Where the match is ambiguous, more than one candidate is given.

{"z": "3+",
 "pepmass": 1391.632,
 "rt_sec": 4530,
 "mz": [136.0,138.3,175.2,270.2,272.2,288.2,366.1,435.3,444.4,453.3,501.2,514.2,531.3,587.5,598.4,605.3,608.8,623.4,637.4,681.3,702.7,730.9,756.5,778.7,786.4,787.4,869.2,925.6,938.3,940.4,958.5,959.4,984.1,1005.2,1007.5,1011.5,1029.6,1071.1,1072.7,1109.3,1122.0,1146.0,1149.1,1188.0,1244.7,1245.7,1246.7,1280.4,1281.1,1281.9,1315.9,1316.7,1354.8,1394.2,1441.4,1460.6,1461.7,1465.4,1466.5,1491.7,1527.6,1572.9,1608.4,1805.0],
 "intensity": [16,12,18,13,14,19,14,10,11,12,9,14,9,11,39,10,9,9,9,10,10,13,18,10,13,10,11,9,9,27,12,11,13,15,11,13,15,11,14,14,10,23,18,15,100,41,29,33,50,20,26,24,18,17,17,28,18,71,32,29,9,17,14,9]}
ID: SSYDLGYTAAYTSYAPYGTSSSPANNEPEKEDLEPEIR, probability 90%
Modifications: none
Elemental formula: C182H266N44O69
Matched intensity: 31%
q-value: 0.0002
Species: Homo sapiens
Precursor neutral mass: 4171.874 Da
Order taken from the database: S1-D4, L5-G6, Y11-Y14, P16-G18, S22-E27, P28-D32, L33-E34, P35-E36
Peak annotations: imm(Y) at 136.0, y1 at 175.2, y2-H2O at 270.2, y2 at 288.2, b8++ at 444.4, b4 at 453.3, y4 at 514.2, b6-H2O at 605.3, b6 at 623.4, y6 at 756.5, b7 at 786.4, b9-H2O or y16++ at 940.4, b9 at 958.5, y17++ at 984.1, b10-H2O at 1011.5, b10 at 1029.6, y19++ at 1071.1, y29+++ at 1072.7, y20++ at 1122.0, y23++ at 1280.4, y24++ at 1315.9, y11 at 1354.8, y28++ at 1572.9, y29++ at 1608.4

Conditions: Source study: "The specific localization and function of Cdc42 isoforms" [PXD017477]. Taxon: Homo sapiens. Experimental condition: strain: HEK; material: cell lysate; extract: GFP-Trap immunoprecipitation, on-bead trypsin/LysC digest; time: 2 days after transfection. Protease used: trypsin. Spectra were recorded on Orbitrap Fusion using HCD fragmentation. Low-resolution MS/MS; allow 0.5 m/z on fragment masses.